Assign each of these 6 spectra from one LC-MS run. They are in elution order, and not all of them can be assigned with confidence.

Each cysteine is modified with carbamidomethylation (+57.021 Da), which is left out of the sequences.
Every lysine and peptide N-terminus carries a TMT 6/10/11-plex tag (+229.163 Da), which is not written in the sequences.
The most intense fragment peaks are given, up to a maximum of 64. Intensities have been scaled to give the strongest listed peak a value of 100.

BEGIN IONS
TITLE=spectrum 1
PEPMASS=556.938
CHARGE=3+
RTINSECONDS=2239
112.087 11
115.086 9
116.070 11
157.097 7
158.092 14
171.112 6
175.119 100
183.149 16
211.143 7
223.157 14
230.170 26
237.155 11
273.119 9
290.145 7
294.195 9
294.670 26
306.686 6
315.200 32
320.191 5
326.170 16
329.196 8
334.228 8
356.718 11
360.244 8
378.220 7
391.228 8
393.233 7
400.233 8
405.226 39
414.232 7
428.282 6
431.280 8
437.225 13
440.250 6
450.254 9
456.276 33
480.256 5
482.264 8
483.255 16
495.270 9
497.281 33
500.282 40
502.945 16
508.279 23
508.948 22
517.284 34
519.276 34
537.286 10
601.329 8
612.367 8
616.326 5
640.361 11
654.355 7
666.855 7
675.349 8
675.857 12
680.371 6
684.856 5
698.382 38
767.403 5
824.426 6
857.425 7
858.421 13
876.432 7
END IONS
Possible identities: {"SRPSM(ox)S(ph)PTPLDR": "95%"}
PTMs: oxidation on M5 and phosphorylation on S6; Chemical formula: C63[13C]4H115N19[15N]O25PS; Specificity: one end was not made by the enzyme; Residues the ladder does not order: S1-R2, P3-S4, M5-S6, P9-L10
What each peak is: [(175.12, "y1"), (290.15, "y2"), (500.28, "y4"), (601.33, "y5"), (698.38, "y6"), (237.16, "b2++"), (329.20, "b4++"), (158.09, "y1-NH3"), (273.12, "y2-NH3"), (483.26, "y4-NH3"), (680.37, "y6-H2O"), (767.40, "y7-H3PO4"), (456.28, "b2-NH3"), (640.36, "b4-NH3"), (320.19, "b4-H2O++"), (437.23, "b6-H3PO4++"), (326.17, "PLD internal"), (112.09, "immonium R-NH3"), (230.17, "cleaved tag")]

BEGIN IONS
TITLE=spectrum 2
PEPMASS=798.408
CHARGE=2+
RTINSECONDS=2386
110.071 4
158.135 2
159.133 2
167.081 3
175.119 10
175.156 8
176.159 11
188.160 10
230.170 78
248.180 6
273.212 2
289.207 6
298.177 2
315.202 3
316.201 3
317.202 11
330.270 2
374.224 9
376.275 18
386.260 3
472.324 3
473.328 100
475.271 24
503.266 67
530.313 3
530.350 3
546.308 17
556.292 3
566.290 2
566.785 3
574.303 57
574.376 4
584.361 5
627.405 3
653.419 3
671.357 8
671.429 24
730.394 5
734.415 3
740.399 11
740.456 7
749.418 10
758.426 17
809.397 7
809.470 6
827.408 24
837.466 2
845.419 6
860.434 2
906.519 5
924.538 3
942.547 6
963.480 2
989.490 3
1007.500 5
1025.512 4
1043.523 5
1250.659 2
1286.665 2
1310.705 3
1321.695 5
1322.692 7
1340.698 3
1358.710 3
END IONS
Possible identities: {"SGEAPSS(ph)PTPK": "95%"}
PTMs: phosphorylation on S7; Chemical formula: C60[13C]8H113N14[15N]2O25P; Specificity: one end was not made by the enzyme; Residues the ladder does not order: S6-S7
What each peak is: [(376.28, "y1"), (473.33, "y2"), (574.38, "y3"), (671.43, "y4"), (317.20, "b1"), (374.22, "b2"), (503.27, "b3"), (574.30, "b4"), (671.36, "b5"), (653.42, "y4-H2O"), (740.46, "y5-H3PO4"), (924.54, "y7-H3PO4"), (556.29, "b4-H2O"), (827.41, "b7-H3PO4"), (1025.51, "b9-H3PO4"), (289.21, "a1"), (475.27, "a3"), (546.31, "a4"), (749.42, "prec-H3PO4++"), (230.17, "cleaved tag")]

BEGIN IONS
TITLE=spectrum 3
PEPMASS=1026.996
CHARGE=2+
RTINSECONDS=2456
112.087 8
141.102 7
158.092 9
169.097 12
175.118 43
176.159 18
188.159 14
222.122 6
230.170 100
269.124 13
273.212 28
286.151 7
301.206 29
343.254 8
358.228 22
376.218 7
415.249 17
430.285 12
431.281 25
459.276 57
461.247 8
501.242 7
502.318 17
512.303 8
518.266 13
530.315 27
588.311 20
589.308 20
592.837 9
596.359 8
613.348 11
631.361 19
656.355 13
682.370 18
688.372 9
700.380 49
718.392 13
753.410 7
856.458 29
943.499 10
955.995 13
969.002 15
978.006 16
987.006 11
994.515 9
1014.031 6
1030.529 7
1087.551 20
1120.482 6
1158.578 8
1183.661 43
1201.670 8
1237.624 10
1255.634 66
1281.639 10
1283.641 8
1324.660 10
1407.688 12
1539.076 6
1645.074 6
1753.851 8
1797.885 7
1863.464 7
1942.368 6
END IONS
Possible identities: {"AGTATS(ph)PAGSSPAVAGGTQR": "98%"}
PTMs: phosphorylation on S6; Chemical formula: C78[13C]4H139N25[15N]O33P; Residues the ladder does not order: P12-A13, G17-Q19
What each peak is: [(175.12, "y1"), (461.25, "y4"), (518.27, "y5"), (589.31, "y6"), (688.37, "y7"), (856.46, "y9"), (943.50, "y10"), (1030.53, "y11"), (1087.55, "y12"), (1158.58, "y13"), (1255.63, "y14"), (301.21, "b1"), (358.23, "b2"), (459.28, "b3"), (530.32, "b4"), (631.36, "b5"), (158.09, "y1-NH3"), (286.15, "y2-NH3"), (501.24, "y5-NH3"), (1237.62, "y14-H2O"), (1324.66, "y15-H3PO4"), (512.30, "b4-H2O"), (613.35, "b5-H2O"), (700.38, "b6-H3PO4"), (273.21, "a1"), (431.28, "a3"), (502.32, "a4"), (978.01, "prec-H3PO4++"), (141.10, "PA-CO internal"), (169.10, "PA internal"), (112.09, "immonium R-NH3"), (230.17, "cleaved tag")]

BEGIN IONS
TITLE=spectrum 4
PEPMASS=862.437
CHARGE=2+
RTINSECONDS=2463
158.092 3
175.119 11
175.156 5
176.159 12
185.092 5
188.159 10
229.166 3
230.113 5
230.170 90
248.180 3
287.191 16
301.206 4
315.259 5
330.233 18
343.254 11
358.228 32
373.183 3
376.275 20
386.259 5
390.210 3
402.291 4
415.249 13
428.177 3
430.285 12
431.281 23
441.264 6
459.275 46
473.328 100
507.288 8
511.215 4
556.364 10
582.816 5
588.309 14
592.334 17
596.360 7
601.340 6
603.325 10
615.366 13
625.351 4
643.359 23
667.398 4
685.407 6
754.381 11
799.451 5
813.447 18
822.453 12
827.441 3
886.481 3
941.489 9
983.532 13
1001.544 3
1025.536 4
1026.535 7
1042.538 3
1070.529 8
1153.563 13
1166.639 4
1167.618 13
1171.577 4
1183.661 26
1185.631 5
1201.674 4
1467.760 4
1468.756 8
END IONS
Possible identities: {"GATPSPSNET(ph)PK": "99%"}
PTMs: phosphorylation on T10; Chemical formula: C65[13C]8H121N16[15N]2O27P; Specificity: one end was not made by the enzyme; Residues the ladder does not order: P4-S5, P6-S7
What each peak is: [(376.28, "y1"), (473.33, "y2"), (287.19, "b1"), (358.23, "b2"), (459.28, "b3"), (643.36, "b5"), (827.44, "b7"), (941.49, "b8"), (1070.53, "b9"), (556.36, "y3-H3PO4"), (685.41, "y4-H3PO4"), (799.45, "y5-H3PO4"), (886.48, "y6-H3PO4"), (983.53, "y7-H3PO4"), (1167.62, "y9-H3PO4"), (441.26, "b3-H2O"), (625.35, "b5-H2O"), (1153.56, "b10-H3PO4"), (330.23, "a2"), (431.28, "a3"), (615.37, "a5"), (1042.54, "a9"), (813.45, "prec-H3PO4++"), (185.09, "PS internal"), (428.18, "PSNE internal"), (230.17, "cleaved tag")]

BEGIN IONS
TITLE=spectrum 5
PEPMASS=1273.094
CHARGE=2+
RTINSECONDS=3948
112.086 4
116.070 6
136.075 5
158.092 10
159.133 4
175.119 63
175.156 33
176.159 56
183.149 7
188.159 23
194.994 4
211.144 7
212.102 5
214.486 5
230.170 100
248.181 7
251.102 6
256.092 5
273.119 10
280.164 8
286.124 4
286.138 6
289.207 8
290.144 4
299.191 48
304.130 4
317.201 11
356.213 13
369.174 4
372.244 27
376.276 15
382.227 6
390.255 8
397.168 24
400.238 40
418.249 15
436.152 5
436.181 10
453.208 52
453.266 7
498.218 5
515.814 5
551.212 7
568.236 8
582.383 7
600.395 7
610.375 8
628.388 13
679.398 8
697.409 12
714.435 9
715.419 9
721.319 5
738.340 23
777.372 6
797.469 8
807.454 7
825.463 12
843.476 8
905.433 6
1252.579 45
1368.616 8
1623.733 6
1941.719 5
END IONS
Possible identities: {"STPLSQPS(ph)AN(deam)GVQTEGLDYDR": "65%", "STPLSQPS(ph)ANGVQTEGLDYDR via the M+1 peak": "20%", "S(ph)TPLSQPSANGVQTEGLDYDR via the M+1 peak": "5%", "another sequence or form": "10%"}
What each peak is (first sequence): [(175.12, "y1"), (290.14, "y2"), (453.21, "y3"), (568.24, "y4"), (738.34, "y6"), (1252.58, "y11"), (317.20, "b1"), (418.25, "b2"), (628.39, "b4"), (715.42, "b5"), (843.48, "b6"), (158.09, "y1-NH3"), (273.12, "y2-NH3"), (436.18, "y3-NH3"), (551.21, "y4-NH3"), (721.32, "y6-NH3"), (400.24, "b2-H2O"), (610.38, "b4-H2O"), (697.41, "b5-H2O"), (825.46, "b6-H2O"), (289.21, "a1"), (390.26, "a2"), (600.40, "a4"), (183.15, "PL-CO internal"), (211.14, "PL internal"), (286.14, "GLD internal"), (112.09, "immonium R-NH3"), (136.08, "immonium Y"), (230.17, "cleaved tag")]

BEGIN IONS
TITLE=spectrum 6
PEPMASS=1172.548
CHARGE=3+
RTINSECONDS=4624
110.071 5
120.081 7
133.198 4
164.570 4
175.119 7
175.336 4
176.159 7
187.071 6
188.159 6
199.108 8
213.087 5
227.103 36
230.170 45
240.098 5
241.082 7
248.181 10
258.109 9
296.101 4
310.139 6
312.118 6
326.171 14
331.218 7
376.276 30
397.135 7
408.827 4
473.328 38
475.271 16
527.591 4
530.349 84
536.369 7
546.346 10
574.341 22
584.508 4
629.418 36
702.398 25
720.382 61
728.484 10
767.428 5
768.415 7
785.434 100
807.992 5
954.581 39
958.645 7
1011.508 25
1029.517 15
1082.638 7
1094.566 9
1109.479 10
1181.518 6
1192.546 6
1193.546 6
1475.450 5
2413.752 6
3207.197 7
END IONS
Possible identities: {"TGSVQT(ph)PPDLES(ph)SEEVDAAEGAPEVVGPK via the M+2 peak": "50%", "TGSVQT(ph)PPDLESS(ph)EEVDAAEGAPEVVGPK via the M+2 peak": "40%"}
Same sequence; the site is what is uncertain.
What each peak is (first sequence): [(376.28, "y1"), (473.33, "y2"), (530.35, "y3"), (629.42, "y4"), (728.48, "y5"), (954.58, "y7"), (1082.64, "y9"), (331.22, "b1"), (475.27, "b3"), (574.34, "b4"), (702.40, "b5"), (1192.55, "b9"), (785.43, "b6-H3PO4"), (1094.57, "b9-H3PO4"), (546.35, "a4"), (187.07, "DA internal"), (199.11, "PE-CO internal"), (213.09, "PD internal"), (227.10, "PE internal"), (258.11, "DAA internal"), (310.14, "PPD internal"), (326.17, "PDL internal"), (230.17, "cleaved tag"), (1193.55, "b9 M+1")]

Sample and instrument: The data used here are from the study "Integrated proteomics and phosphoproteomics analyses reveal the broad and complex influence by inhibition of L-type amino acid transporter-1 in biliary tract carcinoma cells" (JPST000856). Source species: Homo sapiens. Sample details: strain: KKU-213; material: biliary tract cancer cells; extract: IMAC phosphopeptide enrichment. Proteolysis: trypsin. For these measurements the instrument was Q Exactive.